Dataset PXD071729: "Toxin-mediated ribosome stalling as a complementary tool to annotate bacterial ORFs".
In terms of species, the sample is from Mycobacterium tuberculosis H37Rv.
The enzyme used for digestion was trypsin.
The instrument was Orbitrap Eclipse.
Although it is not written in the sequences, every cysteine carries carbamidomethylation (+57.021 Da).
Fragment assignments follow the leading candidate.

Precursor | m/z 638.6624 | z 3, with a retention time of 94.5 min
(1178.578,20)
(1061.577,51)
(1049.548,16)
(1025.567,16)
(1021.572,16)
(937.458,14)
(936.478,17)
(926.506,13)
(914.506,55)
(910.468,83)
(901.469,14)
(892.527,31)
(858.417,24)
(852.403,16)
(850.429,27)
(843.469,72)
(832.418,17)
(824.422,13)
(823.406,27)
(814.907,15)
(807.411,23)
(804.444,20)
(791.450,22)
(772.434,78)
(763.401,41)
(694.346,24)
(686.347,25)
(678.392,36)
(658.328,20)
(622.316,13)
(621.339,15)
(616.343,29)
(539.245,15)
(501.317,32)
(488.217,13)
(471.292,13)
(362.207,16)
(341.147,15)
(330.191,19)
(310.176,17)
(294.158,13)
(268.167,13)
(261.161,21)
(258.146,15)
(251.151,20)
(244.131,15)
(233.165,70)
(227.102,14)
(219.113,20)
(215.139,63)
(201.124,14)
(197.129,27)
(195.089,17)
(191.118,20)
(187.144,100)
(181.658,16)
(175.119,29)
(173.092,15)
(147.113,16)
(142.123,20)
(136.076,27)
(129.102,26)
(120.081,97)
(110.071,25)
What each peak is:
y1 +K 147.113
y7 807.411
y9 +LE 1049.548
y10 +E 1178.578
y11++ +H 658.328
y14++ +AIE 814.907
y15++ +A 850.429
b2 +LT 215.139
y1-H2O 129.102
y2-H2O 258.146
b2-H2O 197.129
b3-H2O 268.167
a2 187.144
int. TAA 244.131
immonium H 110.071
Match: LTAAIEHELEITESTEK (strong, 90%)
Chemical formula: C82H136N20O32
Share of listed intensity explained: 24%
Organism: Mycobacterium tuberculosis
Order not shown by the fragments: L1-T2, A4-E6, L9-E10, I11-E16
Further peaks fit a co-eluting peptide: TLFAAGVDAAALR, charge 2, m/z 638.36; its peaks: y1 175.119, b3 362.207, y5 501.317, y6 616.343, y8 772.434, y9 843.469, y10 914.506, y11 1061.577